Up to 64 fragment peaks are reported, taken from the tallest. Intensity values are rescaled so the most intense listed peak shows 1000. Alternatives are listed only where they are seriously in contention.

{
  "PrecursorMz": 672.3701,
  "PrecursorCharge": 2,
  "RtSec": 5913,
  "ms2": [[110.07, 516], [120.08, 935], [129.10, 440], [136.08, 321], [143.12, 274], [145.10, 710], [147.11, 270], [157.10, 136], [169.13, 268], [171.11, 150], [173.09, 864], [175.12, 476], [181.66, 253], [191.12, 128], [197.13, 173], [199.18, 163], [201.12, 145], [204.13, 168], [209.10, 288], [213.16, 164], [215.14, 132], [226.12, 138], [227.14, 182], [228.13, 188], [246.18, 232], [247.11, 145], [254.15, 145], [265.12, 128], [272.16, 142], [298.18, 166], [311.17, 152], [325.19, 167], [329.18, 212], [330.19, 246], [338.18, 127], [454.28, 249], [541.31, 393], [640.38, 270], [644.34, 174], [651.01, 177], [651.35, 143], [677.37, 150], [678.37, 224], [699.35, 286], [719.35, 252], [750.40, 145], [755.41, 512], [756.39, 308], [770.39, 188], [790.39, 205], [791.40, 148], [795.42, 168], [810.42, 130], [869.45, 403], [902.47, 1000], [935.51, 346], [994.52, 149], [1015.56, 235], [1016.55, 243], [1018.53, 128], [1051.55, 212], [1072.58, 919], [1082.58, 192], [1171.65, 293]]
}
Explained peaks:
147.11	y1
204.13	y2
454.28	y4
541.31	y5
640.38	y6
755.41	y7
902.47	y8
1015.56	y9
1072.58	y10
1171.65	y11
173.09	b2
272.16	b3
329.18	b4
129.10	y1-H2O
254.15	b3-H2O
311.17	b4-H2O
145.10	a2
143.12	internal AV-CO
157.10	internal VG
171.11	internal AV
228.13	internal AVG
338.18	internal SHL
110.07	imm(H)
120.08	imm(F)
Hits:
  TAVGLFDVSHLGK: secure, 99%
Modifications: none
Calculated mass: 1342.7245 Da
Precursor neutral mass: 1342.726 Da
Order not shown by the fragments: T1-A2, H10-L11

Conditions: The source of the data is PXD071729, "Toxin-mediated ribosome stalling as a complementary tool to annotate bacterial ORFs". Organism: Mycobacterium tuberculosis H37Rv. Cleavage enzyme: trypsin. Tandem mass spectra were obtained on Orbitrap Eclipse.